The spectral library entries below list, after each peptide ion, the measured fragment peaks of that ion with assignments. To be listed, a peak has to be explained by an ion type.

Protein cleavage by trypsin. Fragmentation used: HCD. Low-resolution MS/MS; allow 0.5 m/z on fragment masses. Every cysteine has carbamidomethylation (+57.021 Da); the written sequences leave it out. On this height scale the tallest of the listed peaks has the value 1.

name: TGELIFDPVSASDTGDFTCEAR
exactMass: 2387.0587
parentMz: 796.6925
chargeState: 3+
mzs: [159.1, 175.2, 246.2, 288.1, 401.2, 402.2, 514.3, 535.3, 636.3, 783.4, 784.3, 955.5, 956.5, 1056.6, 1057.6, 1107.6, 1171.6, 1258.6, 1259.6]
intensities: [0.79, 0.27, 0.30, 0.80, 0.64, 0.24, 0.22, 0.34, 0.41, 1.00, 0.30, 0.95, 0.51, 0.50, 0.39, 0.34, 0.29, 0.24, 0.21]
label: ["b2", "y1", "y2", "b3", "b4", "b4 iso1", "b5", "y4", "y5", "y6", "y6 iso1", "y8", "y8 iso1", "y9", "y9 iso1", "b21^2", "y10", "y11", "y11 iso1"]
Confidence: 0.99

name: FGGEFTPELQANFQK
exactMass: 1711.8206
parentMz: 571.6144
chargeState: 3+
mzs: [147.2, 205.1, 262.1, 275.2, 373.2, 391.2, 422.2, 536.4, 607.4, 608.4, 621.3, 639.3, 735.4, 848.5, 849.5]
intensities: [0.36, 0.30, 0.38, 0.32, 0.25, 0.74, 0.38, 0.35, 1.00, 0.40, 0.39, 0.23, 0.26, 0.51, 0.25]
label: ["y1", "b2", "b3", "y2", "b4-18", "b4", "y3", "y4", "y5", "y5 iso1", "b6-18", "b6", "y6", "y7", "y7 iso1"]
Confidence: 0.99

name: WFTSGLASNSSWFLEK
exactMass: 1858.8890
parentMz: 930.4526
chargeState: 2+
mzs: [147.1, 258.2, 276.2, 306.2, 317.2, 334.1, 389.3, 536.3, 537.3, 722.4, 723.4, 896.6, 897.5, 1097.6, 1098.6, 1168.6, 1169.6, 1425.9, 1526.9, 1527.9]
intensities: [0.21, 0.39, 0.27, 1.00, 0.25, 0.33, 0.27, 0.53, 0.21, 0.26, 0.14, 0.27, 0.14, 0.53, 0.25, 0.39, 0.20, 0.17, 0.18, 0.18]
label: ["y1", "y2-18", "y2", "a2", "b2-17", "b2", "y3", "y4", "y4 iso1", "y5", "y5 iso1", "y7", "y7 iso1", "y9", "y9 iso1", "y10", "y10 iso1", "y13", "y14", "y14 iso1"]
Confidence: 0.99

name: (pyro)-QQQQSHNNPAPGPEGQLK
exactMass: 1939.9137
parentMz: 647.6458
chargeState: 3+
mzs: [212.0, 240.1, 351.1, 368.0, 413.2, 445.3, 671.4, 728.5, 825.5, 826.5, 834.5, 920.5, 931.4, 948.5, 949.5]
intensities: [0.16, 0.19, 0.10, 0.08, 0.13, 0.14, 0.12, 0.15, 1.00, 0.51, 0.15, 0.10, 0.15, 0.97, 0.49]
label: ["a2", "b2", "b3-17", "b3", "y8^2", "y4", "y6", "y7", "y8", "y8 iso1", "b7", "a8", "b8-17", "b8", "b8 iso1"]
Confidence: 0.99